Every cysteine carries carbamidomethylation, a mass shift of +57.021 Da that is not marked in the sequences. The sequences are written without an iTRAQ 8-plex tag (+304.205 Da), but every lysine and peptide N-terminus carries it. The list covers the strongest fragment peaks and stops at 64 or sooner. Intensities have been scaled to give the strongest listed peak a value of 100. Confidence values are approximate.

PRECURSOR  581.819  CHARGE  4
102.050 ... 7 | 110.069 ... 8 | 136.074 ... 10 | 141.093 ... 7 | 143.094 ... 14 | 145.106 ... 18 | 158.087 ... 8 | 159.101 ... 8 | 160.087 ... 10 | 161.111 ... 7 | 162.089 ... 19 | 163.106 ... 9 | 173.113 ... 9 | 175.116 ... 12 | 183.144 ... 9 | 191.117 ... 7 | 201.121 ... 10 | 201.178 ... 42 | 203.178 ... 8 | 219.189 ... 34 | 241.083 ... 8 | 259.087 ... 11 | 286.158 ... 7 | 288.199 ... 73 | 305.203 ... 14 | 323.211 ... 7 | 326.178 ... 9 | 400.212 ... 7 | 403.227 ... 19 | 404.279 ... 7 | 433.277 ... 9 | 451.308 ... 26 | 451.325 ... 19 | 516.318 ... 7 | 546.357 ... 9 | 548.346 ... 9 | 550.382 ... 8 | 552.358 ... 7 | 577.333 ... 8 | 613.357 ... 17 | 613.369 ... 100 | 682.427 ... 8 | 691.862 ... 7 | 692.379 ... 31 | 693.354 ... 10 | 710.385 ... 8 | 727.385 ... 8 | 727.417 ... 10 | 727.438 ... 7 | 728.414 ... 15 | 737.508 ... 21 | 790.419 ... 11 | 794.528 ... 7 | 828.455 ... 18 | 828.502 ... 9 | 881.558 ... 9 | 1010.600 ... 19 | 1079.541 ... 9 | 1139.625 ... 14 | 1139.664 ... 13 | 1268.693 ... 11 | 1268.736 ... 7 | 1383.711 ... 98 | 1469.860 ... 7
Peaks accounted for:
y1+ +R: 175.116
y2+ +L: 288.199
y3+ +N(+0.98): 403.227
y4+ +I: 516.318
y5+ +P: 613.369
y6+ +N: 727.417
y7+ +T: 828.455
b1+ +K: 737.508
b2+ +G: 794.528
b3+ +S: 881.558
b4+ +E: 1010.600
b5+ +E: 1139.664
b6+ +E: 1268.693
b7+ +D: 1383.711
y6-NH3+: 710.385
b9-H2O++: 790.419
Candidate: KGSEEEDITNPIN(+0.98)LR
Est. probability: 99%
Alternatives: n/a
Calculated mass: 2323.2481 Da
Explained intensity: 44%
Bonds covered: 14 of 14
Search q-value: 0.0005
Observed mass: 2323.247 Da

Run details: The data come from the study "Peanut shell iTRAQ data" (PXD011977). Sample origin: Arachis hypogaea. Conditions of this sample: run type: fraction series; material: shell; extract: high-pH reversed-phase peptide fraction; itraq channels: mixed treatment conditions. Protein cleavage by trypsin. MS instrument: TripleTOF 5600.